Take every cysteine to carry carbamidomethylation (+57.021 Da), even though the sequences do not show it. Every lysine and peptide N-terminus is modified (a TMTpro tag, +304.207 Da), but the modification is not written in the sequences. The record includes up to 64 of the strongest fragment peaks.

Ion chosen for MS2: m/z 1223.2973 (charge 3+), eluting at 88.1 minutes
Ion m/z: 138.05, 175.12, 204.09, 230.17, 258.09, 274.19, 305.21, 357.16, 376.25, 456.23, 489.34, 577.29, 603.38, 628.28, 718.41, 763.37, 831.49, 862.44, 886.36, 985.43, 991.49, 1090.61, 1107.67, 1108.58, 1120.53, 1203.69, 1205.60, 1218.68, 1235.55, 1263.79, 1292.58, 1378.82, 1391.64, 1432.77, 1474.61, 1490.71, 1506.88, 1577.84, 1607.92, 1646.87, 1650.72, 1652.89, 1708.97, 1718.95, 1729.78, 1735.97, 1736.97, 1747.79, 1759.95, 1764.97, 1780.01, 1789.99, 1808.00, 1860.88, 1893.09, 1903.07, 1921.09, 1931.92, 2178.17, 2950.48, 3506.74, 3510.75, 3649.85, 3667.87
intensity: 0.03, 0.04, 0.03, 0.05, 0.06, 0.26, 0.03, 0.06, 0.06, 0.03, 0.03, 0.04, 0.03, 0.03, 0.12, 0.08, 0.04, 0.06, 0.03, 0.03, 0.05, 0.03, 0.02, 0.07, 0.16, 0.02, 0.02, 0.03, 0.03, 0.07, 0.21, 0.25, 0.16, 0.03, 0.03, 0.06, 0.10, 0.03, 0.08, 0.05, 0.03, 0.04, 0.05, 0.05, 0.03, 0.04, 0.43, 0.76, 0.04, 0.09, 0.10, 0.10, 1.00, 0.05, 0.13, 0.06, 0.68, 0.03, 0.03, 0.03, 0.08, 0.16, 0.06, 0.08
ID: ALNDLKDQTEAIPCVVGDEEVWTSDVR [confident]
Chemical formula: C146[13C]14H257N37[15N]4O54S; Monoisotopic mass: 3666.8696 Da; Explained intensity: 85%; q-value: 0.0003; Order taken from the database: P13-C14, T23-D25
Fragment assignments:
175.12 → y1
258.09 → int. PC
274.19 → y2
305.21 → whole tag
357.16 → int. PCV
376.25 → b1
456.23 → int. PCVV
489.34 → b2
577.29 → y5
603.38 → b3
628.28 → int. PCVVGD
718.41 → b4
763.37 → y6
831.49 → b5
862.44 → y7
991.49 → y8
1120.53 → y9
1235.55 → y10
1263.79 → b6
1292.58 → y11
1378.82 → b7
1391.64 → y12
1490.71 → y13
1506.88 → b8
1607.92 → b9
1708.97 → a10
1718.95 → b10-H2O
1729.78 → y15-H2O
1736.97 → b10
1747.79 → y15
1780.01 → a11
1789.99 → b11-H2O
1808.00 → b11
1860.88 → y16
1893.09 → a12
1903.07 → b12-H2O
1921.09 → b12
1931.92 → y17
2178.17 → b14
2950.48 → y23
3667.87 → precursor

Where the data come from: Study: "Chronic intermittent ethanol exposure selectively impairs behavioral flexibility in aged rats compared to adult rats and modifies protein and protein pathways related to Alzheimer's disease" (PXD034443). Source species: Rattus norvegicus. Recorded for this sample: material: hippocampus; time: young adult (8 weeks old at start); tmt mix: ethanol gavage and water gavage rats; fraction: 19. The protease here was trypsin. Acquired on Q Exactive HF.